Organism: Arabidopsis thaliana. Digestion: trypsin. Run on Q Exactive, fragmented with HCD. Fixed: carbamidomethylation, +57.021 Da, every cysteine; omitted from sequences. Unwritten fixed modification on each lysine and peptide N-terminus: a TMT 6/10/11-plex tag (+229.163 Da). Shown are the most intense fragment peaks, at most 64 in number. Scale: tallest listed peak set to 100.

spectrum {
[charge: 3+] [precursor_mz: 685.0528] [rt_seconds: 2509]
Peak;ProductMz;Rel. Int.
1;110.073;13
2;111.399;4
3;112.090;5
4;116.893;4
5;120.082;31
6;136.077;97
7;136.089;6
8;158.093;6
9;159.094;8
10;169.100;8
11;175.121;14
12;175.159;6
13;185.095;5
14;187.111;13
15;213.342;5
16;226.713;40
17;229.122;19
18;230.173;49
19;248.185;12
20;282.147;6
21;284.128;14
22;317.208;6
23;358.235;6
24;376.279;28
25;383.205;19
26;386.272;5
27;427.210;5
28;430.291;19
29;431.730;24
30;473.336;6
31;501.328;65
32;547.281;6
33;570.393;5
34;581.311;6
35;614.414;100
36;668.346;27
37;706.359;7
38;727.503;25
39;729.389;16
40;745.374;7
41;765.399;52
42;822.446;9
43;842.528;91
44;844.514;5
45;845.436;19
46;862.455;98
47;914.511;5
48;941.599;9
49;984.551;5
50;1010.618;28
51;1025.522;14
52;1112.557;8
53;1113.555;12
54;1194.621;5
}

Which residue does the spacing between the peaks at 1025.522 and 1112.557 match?
A residue mass of 87.032, that of serine (S), matches the observed gap of 87.035.

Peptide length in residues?
It has 17 residues.

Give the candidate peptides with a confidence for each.
SLAILDVSYPPSATSFR
ID confidence: very high, 99%

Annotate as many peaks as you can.
175.121 → y1
581.311 → y5
668.346 → y6
765.399 → y7
383.205 → y7++
862.455 → y8
431.730 → y8++
1025.522 → y9
1112.557 → y10
317.208 → b1
430.291 → b2
501.328 → b3
614.414 → b4
727.503 → b5
842.528 → b6
941.599 → b7
158.093 → y1-NH3
845.436 → y8-NH3
1010.618 → b8-H2O
473.336 → a3
169.100 → int(VS-H2O)
185.095 → int(PS)
187.111 → int(VS)
229.122 → int(LD)
282.147 → int(PPS)
112.090 → imm. R-NH3
120.082 → imm. F
136.077 → imm. Y
230.173 → cleaved tag

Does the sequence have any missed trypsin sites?
No.

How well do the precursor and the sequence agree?
Theoretical m/z = 685.0438, thus error = +13.2 ppm.

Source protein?
Glucan endo-1,3-beta-glucosidase 10 (At5g42100, Q9FHX5), residues 159 to 175; number of other genes with the same peptide: 3.

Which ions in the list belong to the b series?
b1, b2, b3, b4, b5, b6 and b7.